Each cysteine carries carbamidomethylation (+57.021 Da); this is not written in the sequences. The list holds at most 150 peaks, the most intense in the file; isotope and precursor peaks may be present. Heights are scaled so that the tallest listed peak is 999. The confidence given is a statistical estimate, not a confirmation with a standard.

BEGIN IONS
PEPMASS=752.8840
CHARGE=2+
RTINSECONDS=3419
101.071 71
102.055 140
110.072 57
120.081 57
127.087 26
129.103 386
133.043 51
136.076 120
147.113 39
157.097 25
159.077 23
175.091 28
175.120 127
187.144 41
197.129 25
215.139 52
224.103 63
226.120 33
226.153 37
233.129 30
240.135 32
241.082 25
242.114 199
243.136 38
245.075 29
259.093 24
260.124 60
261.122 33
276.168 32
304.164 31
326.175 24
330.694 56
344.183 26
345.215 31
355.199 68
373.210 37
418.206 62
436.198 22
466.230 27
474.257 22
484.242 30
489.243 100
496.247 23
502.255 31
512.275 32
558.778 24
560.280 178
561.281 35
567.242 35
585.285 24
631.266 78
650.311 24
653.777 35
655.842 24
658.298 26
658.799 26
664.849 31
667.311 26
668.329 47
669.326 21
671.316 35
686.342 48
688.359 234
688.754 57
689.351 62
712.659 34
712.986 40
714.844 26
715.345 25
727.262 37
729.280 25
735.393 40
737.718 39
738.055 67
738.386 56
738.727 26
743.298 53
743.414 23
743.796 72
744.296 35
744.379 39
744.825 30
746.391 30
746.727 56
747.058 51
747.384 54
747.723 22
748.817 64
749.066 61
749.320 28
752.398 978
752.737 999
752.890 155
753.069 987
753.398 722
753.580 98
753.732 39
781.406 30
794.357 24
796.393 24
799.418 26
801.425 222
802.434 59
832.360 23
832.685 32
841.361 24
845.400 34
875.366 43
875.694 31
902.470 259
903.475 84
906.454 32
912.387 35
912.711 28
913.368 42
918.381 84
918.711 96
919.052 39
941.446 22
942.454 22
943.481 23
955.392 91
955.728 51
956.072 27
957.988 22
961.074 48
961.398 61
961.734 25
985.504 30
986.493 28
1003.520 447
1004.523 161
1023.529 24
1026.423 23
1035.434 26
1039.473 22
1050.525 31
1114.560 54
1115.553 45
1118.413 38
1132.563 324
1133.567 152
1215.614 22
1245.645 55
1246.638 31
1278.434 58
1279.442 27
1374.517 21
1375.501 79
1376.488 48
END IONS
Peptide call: ASTLETTLQAANER
Confidence: confident
Runners-up: none found
Error: +0.4 ppm; Share of listed intensity explained: 30%; Bonds covered: 11 of 13; Precursor neutral mass: 1503.753 Da; Order not shown by the fragments: A1-S2, L8-Q9
Labelled peaks:
ion	m/z
Imm-Q	101.071
Imm-E	102.055
b2	159.077
y1	175.120
b3-18	242.114
b3	260.124
y2	304.164
internal TLE-18	326.175
internal TLE	344.183
a4	345.215
b4-18	355.199
b4	373.210
y3	418.206
a5	474.257
b5-18	484.242
y4	489.243
b5	502.255
y5	560.280
y5 13C	561.281
b6-18	585.285
y12-18(2+)	664.849
y6-17	671.316
b7-18	686.342
precursor-17(2+)	744.379
precursor(2+)	752.890
b8-18	799.418
y7	801.425
y7 13C	802.434
y8	902.470
y8 13C	903.475
y9-18	985.504
y9-17	986.493
y9	1003.520
y9 13C	1004.523
y10-18	1114.560
y10	1132.563
y10 13C	1133.567
y11	1245.645
y11 13C	1246.638

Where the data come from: The sample: material: tempeh; extract: SDS lysate, S-Trap tryptic peptides. The digestion used trypsin. MS2 spectra: HCD, acquired on Orbitrap Exploris 480.